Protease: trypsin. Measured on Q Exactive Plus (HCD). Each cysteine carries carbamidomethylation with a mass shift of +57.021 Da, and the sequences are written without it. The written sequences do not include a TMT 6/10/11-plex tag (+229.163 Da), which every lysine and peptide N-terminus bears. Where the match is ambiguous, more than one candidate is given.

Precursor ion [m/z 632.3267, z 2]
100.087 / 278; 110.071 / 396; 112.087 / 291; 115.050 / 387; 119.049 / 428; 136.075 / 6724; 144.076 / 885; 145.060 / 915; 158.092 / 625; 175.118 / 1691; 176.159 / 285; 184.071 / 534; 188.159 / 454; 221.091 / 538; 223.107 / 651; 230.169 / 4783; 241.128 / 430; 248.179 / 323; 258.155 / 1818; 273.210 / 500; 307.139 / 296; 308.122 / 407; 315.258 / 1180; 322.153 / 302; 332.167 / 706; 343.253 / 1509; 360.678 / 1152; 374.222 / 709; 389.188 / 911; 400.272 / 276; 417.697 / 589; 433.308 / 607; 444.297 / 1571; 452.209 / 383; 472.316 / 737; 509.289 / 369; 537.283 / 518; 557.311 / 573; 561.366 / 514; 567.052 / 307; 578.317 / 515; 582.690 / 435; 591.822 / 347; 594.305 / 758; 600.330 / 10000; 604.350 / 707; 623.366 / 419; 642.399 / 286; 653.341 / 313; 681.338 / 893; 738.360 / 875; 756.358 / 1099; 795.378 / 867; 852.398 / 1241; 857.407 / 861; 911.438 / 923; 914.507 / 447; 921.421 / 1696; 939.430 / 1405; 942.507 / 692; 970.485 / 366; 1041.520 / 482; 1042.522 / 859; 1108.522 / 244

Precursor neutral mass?
Take the m/z, subtract 1.00728, multiply what remains by 2, and you get 1262.639 Da.

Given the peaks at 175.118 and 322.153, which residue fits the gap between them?
Gap 147.035: methionine (M) with oxidation, residue mass 147.035.

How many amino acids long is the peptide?
Peptide length = 9 residues.

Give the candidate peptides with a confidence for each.
LTPTNGEM(ox)R (secure, 99%)

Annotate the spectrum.
- imm. R-17, 112.087
- y1-17, 158.092
- y1, 175.118
- whole tag, 230.169
- y2-64, 258.155
- a1, 315.258
- y2, 322.153
- b1, 343.253
- b2, 444.297
- precursor-64^2+, 600.330
- b4, 642.399
- y7-64, 756.358
- y8-64, 857.407
- a7, 914.507
- b7, 942.507

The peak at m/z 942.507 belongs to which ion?
That's b7 at m/z 942.507, in other words the first 7 residues (LTPTNGE), charge 1+.

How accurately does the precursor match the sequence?
The error is -8.2 ppm relative to the theoretical m/z of 632.3319.

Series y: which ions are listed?
y1 and y2.